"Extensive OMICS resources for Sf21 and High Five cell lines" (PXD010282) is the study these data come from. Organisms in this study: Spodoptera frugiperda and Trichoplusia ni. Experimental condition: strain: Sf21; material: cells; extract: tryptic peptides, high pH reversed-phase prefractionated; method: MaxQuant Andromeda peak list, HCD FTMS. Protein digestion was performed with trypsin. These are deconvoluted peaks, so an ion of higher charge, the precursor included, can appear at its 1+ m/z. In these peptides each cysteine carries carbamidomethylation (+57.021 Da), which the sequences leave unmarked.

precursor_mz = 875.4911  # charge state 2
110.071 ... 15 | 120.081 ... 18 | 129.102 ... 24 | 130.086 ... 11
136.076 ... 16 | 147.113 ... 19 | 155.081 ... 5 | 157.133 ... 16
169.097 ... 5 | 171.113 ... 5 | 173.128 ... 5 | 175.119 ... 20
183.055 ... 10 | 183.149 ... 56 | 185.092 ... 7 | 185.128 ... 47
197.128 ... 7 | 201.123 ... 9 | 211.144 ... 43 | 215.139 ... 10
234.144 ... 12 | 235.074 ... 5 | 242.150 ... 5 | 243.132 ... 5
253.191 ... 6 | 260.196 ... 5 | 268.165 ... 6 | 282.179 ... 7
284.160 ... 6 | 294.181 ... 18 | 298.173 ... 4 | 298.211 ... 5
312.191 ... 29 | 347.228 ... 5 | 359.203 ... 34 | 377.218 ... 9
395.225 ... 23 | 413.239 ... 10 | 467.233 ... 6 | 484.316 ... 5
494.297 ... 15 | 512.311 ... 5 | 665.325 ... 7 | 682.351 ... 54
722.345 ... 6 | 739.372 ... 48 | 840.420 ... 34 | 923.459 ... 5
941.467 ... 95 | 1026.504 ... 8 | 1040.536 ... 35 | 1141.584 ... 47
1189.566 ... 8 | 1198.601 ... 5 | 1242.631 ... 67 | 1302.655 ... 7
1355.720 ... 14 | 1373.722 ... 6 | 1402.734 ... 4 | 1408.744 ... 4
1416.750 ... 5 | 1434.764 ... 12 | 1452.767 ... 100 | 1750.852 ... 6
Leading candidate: LAIPLTTVTTGPPEPSR
Confidence: high, 99%
Competing matches: n/a
PTMs: none | Molecular formula: C78H132N20O25 | Explained intensity: 74% | Bond coverage: 12 of 16 | Order taken from the database: L1-A2, P12-E14, P15-S16
Fragment matches: internal GP 155.081; a2 157.133; internal TV-CO 173.128; y1 175.119; internal IP-CO 183.149; internal PS 185.092; b2 185.128; internal LT-H2O 197.128; internal TV 201.123; internal IP 211.144; internal LT 215.139; internal AIP 282.179; internal PLT-H2O 294.181; b3 298.211; internal PLT 312.191; y3 359.203; internal PLTT 413.239; internal PLTTV 512.311; y6-NH3 665.325; y6 682.351; y7-NH3 722.345; y7 739.372; y8 840.420; y9-H2O 923.459; y9 941.467; y10 1040.536; y11 1141.584; y12 1242.631; y13 1355.720; y14-H2O 1434.764; y14 1452.767